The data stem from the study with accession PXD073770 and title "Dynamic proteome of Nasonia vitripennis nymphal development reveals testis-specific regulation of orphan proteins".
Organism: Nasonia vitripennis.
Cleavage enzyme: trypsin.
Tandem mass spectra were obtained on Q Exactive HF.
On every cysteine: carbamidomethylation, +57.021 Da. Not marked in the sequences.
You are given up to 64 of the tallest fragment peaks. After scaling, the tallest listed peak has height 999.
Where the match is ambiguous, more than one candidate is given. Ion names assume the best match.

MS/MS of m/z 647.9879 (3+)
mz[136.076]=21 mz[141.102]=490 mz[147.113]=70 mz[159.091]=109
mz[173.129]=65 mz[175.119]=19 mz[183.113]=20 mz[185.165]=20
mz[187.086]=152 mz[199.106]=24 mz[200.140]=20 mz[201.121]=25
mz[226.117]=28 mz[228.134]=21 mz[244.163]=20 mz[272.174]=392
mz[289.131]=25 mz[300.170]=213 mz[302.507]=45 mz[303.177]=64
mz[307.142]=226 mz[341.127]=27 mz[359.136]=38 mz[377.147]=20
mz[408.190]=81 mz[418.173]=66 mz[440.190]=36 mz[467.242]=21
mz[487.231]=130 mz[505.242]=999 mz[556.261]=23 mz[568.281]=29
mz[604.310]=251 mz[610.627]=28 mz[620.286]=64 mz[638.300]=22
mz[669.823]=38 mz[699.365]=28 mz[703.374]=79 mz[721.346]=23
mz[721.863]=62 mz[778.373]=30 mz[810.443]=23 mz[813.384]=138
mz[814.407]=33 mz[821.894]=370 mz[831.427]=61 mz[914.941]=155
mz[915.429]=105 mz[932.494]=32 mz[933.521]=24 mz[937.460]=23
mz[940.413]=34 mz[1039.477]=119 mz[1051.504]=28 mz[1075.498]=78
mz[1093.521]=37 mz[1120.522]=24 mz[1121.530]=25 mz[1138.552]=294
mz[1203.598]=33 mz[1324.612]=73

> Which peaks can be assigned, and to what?
147.113 (y(1)), 159.091 (immonium W), 199.106 (internal PT), 200.140 (internal QV-CO), 228.134 (internal QV), 272.174 (a(2)), 289.131 (y(2)-H2O), 300.170 (b(2)), 307.142 (y(2)), 341.127 (internal PTC-H2O), 359.136 (internal PTC), 408.190 (y(3)), 440.190 (internal SNTH), 487.231 (y(4)-H2O), 505.242 (y(4)), 556.261 (b(9)++), 604.310 (y(5)), 620.286 (b(10)++), 669.823 (b(11)++), 703.374 (y(6)), 778.373 (y(13)++), 813.384 (y(14)-NH3++), 814.407 (y(7)-NH3), 821.894 (y(14)++), 831.427 (y(7)), 914.941 (y(15)++), 1075.498 (y(9)), 1203.598 (y(10))

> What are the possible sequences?
LWSNTHKEDQVVPTCK (secure, 99%)

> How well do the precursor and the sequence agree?
Calculated m/z 647.9878 implies an error of +0.2 ppm.

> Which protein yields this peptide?
NADP-dependent oxidoreductase domain-containing protein (A0A7M7GH43), residues 80 to 95.

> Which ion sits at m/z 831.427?
The ion y(7) gives the peak at m/z 831.427; it corresponds to the last 7 residues (QVVPTCK), charge 1+.

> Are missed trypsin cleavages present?
1 found, after K7.